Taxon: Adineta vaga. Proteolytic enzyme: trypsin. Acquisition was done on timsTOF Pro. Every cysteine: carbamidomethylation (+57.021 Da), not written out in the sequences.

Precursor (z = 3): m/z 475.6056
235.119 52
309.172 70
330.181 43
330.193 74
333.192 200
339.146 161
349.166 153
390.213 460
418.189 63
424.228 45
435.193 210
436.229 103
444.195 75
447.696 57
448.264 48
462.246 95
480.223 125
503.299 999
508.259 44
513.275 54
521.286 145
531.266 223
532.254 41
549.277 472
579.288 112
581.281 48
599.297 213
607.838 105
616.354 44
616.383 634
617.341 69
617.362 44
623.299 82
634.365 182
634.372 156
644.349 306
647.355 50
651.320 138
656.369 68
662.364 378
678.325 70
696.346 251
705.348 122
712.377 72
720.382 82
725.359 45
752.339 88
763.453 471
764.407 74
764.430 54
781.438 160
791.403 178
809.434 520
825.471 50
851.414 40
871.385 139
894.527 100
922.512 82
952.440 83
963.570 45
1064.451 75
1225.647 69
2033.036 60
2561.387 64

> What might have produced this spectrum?
LPHNSLFILGWK
Probability: 99%
Alternative assignments: nothing close

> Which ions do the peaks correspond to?
- PH internal, 235.119
- b3-18, 330.193
- y2, 333.192
- PHN internal, 349.166
- y3, 390.213
- b4, 462.246
- y4, 503.299
- a5, 521.286
- b5-18, 531.266
- b5-17, 532.254
- b5, 549.277
- y10(2+), 607.838
- y5, 616.383
- a6, 634.365
- b6-18, 644.349
- y11-18(2+), 647.355
- y11(2+), 656.369
- b6, 662.364
- PHNSLF internal, 696.346
- y6, 763.453
- a7, 781.438
- b7, 809.434
- a8, 894.527
- b8, 922.512
- y8, 963.570

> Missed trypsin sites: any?
No missed sites.

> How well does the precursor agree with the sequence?
Since the calculated m/z is 475.6065, the error works out to -1.8 ppm.